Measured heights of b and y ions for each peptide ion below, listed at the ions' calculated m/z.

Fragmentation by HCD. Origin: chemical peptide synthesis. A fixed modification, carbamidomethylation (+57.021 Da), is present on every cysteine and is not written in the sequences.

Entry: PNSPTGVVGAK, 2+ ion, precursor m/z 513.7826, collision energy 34
728.430 [100] y8
212.103 [92] b2
815.462 [86] y9
929.505 [52] y10
299.135 [45] b3
147.113 [31] y1
275.171 [31] y3
374.240 [27] y4
631.377 [19] y7
530.330 [18] y6
364.719 [15] y8^2+
218.150 [7] y2

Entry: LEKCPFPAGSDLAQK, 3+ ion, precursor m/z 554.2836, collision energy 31
886.463 [100] y9
443.735 [81] y9^2+
718.373 [66] y7
789.410 [44] y8
147.113 [37] y1
775.381 [31] b6
243.134 [26] b2
774.380 [23] y14^2+
628.312 [22] b5
531.260 [22] b4
709.858 [18] y13^2+
459.293 [15] y4
346.208 [12] y3
314.660 [11] b5^2+
388.194 [11] b6^2+
517.269 [10] y10^2+
574.320 [9] y5
275.171 [7] y2
472.239 [7] b8^2+
645.811 [7] y12^2+
565.796 [5] y11^2+
436.720 [4] b7^2+

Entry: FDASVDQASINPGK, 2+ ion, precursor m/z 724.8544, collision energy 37
301.187 [100] y3
263.103 [84] b2
415.230 [42] y4
929.469 [24] y9
334.140 [21] b3
615.346 [18] y6
204.134 [18] y2
686.383 [16] y7
147.113 [11] y1
421.172 [8] b4
528.314 [7] y5
814.442 [6] y8
1028.537 [6] y10
1115.569 [6] y11
635.267 [2] b6
1186.606 [2] y12
1301.633 [1] y13
763.326 [1] b7

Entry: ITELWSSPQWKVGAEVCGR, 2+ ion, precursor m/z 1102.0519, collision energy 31
1386.695 [100] y12
748.341 [60] y7
1560.759 [51] y14
847.409 [45] y8
344.182 [40] b3
975.504 [32] y9
873.923 [31] y15^2+
1473.727 [30] y13
693.851 [28] y12^2+
930.465 [23] y16^2+
457.266 [22] b4
1161.583 [20] y10
1746.838 [19] y15
1045.510 [18] y18^2+
491.239 [16] y4
780.883 [14] y14^2+
643.345 [13] b5
994.986 [13] y17^2+
737.367 [12] y13^2+
1455.763 [11] b12
215.139 [10] b2
392.171 [10] y3
620.282 [8] y5
175.119 [7] y1
232.140 [6] y2
730.377 [6] b6
691.319 [5] y6
1289.642 [5] y11
817.409 [4] b7

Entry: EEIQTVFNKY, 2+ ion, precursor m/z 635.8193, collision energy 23
571.287 [100] y4
571.298 [100] y9^2+
771.404 [82] y6
899.462 [55] y7
259.092 [49] b2
670.356 [38] y5
1012.546 [36] y8
424.219 [33] y3
310.176 [27] y2
506.777 [25] y8^2+
182.081 [20] y1
372.177 [17] b3
700.351 [15] b6
500.235 [11] b4
601.283 [10] b5
450.235 [10] y7^2+
847.420 [6] b7
545.282 [5] b9^2+
961.463 [5] b8
1089.557 [5] b9
1141.589 [1] y9

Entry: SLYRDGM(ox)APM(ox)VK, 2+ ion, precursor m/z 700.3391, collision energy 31
910.409 [100] b8
147.113 [70] y1
490.269 [52] y4
246.181 [46] y2
635.315 [36] b5
1154.497 [27] b10
504.234 [24] b9^2+
692.336 [23] b6
1253.565 [21] b11
577.752 [21] b10^2+
455.708 [21] b8^2+
839.372 [21] b7
520.288 [15] b4
561.307 [14] y5
201.123 [13] b2
600.281 [12] y10^2+
1007.461 [11] b9
880.390 [10] y8
393.217 [9] y3
765.363 [7] y7
1199.555 [6] y10

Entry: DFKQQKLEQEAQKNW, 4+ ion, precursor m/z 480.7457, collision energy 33
205.097 [100] y1
573.301 [84] b9^2+
575.294 [81] y4
447.235 [69] y3
509.272 [49] b8^2+
319.140 [45] y2
637.822 [42] b10^2+
647.315 [42] b5
646.331 [40] y5
263.103 [38] b2
519.256 [27] b4
444.751 [18] b7^2+
391.198 [16] b3
673.341 [13] b11^2+
775.410 [11] b6
553.293 [9] y13^3+
323.669 [8] y5^2+
425.223 [8] y10^3+
534.614 [8] b13^3+
388.208 [7] b6^2+
637.330 [7] y10^2+
1017.536 [6] b8
801.418 [6] b13^2+
888.494 [5] b7
382.536 [5] b9^3+
288.150 [3] y4^2+
260.132 [2] b4^2+
259.141 [2] b6^3+

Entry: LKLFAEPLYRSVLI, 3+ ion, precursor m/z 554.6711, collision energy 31
132.102 [100] y1
709.414 [90] b12^2+
750.451 [73] y6
702.419 [50] b6
765.956 [48] b13^2+
480.797 [39] y8^2+
242.186 [39] b2
245.186 [39] y2
960.588 [34] y8
659.880 [30] b11^2+
355.270 [21] b3
863.535 [20] y7
400.239 [18] b7^2+
573.376 [15] b5
587.388 [13] y5
351.713 [11] b6^2+
502.339 [8] b4
616.364 [6] b10^2+
799.471 [6] b7
912.555 [4] b8
545.319 [4] y9^2+
1417.820 [4] b12
456.781 [2] b8^2+

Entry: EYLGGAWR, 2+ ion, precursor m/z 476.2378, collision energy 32
546.278 [100] y5
659.362 [42] y6
489.257 [19] y4
293.113 [11] b2
175.119 [8] y1
361.198 [5] y2
432.235 [4] y3
330.185 [2] y6^2+
822.426 [2] y7
245.132 [1] y4^2+
406.197 [1] b3
273.643 [1] y5^2+
411.716 [1] y7^2+

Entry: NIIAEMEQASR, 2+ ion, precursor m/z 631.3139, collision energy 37
921.409 [100] y8
1034.494 [88] y9
228.134 [64] b2
850.372 [37] y7
721.330 [34] y6
341.218 [21] b3
175.119 [21] y1
461.247 [19] y4
590.289 [15] y5
262.151 [8] y2
333.188 [8] y3
412.255 [1] b4